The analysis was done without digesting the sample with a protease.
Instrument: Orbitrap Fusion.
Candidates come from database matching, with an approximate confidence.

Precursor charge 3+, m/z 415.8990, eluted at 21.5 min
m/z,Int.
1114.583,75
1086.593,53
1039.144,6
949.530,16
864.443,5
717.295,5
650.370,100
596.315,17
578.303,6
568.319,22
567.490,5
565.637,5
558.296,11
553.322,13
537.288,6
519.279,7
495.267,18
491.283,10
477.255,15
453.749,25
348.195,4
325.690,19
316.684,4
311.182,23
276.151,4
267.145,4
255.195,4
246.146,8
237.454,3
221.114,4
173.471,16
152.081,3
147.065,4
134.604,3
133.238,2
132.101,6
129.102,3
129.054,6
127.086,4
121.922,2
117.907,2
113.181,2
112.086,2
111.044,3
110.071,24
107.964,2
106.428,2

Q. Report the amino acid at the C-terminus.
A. Leucine or isoleucine (L/I)

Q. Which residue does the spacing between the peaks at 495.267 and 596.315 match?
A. Subtraction gives 101.048, which matches the residue mass of threonine (T) (101.048).

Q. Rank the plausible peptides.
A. GPRPSTPGRAHL
Probability correct: 99%
Not ruled out: none found

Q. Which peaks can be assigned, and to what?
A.
650.37 → y6
1114.58 → b11
1086.59 → a11
453.75 → b9 2+
110.07 → immonium H
311.18 → b3
568.32 → a6
325.69 → y6 2+
495.27 → b5
596.32 → b6
477.26 → b5-H2O
553.32 → y5
519.28 → PGRAH internal
578.30 → b6-H2O
132.10 → y1
127.09 → a2
112.09 → immonium R-NH3